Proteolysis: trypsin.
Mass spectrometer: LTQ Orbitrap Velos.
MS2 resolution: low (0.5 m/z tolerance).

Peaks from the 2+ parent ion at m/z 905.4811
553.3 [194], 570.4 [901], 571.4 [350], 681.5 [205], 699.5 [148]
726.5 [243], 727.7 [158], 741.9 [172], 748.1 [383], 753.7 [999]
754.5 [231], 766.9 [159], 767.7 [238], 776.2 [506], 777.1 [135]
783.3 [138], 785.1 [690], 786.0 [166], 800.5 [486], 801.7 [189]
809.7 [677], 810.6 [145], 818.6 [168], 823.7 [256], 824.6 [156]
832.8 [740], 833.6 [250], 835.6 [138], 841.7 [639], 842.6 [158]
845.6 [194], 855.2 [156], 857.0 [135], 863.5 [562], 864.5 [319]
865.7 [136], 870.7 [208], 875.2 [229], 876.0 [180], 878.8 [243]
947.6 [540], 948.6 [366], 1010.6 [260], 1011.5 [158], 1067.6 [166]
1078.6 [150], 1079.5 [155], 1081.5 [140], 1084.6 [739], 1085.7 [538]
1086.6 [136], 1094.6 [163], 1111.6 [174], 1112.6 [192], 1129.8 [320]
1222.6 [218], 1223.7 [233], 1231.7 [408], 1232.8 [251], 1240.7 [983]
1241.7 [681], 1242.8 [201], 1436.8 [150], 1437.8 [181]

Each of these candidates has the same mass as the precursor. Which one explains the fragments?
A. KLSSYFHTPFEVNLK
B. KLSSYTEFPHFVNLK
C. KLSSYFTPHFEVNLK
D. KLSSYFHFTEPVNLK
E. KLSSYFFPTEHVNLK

Option: D; peptide: KLSSYFHFTEPVNLK. Match counts for b and y ions: 10 for A, 7 for B, 8 for C, 16 for D and 8 for E.

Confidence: confident
Peak annotations: y5 (570.4) | y6 (699.5) | y7 (800.5) | y8 (947.6) | y9 (1084.6) | y10 (1231.7) | y13(2+) (785.1) | y14(2+) (841.7) | b6 (726.5) | b7 (863.5) | b8 (1010.6) | b9 (1111.6) | b10 (1240.7) | b12 (1436.8) | y6-H2O (681.5) | y9-NH3 (1067.6) | b7-H2O (845.6) | b9-NH3 (1094.6) | b10-H2O (1222.6) | b10-NH3 (1223.7) | b13(2+) or y13-H2O(2+) (776.2) | y5+i (571.4) | y7+i (801.7) | b7+i (864.5) | y8+i (948.6) | b8+i (1011.5) | y9+i (1085.7) | y10+i (1232.8) | b10+i (1241.7)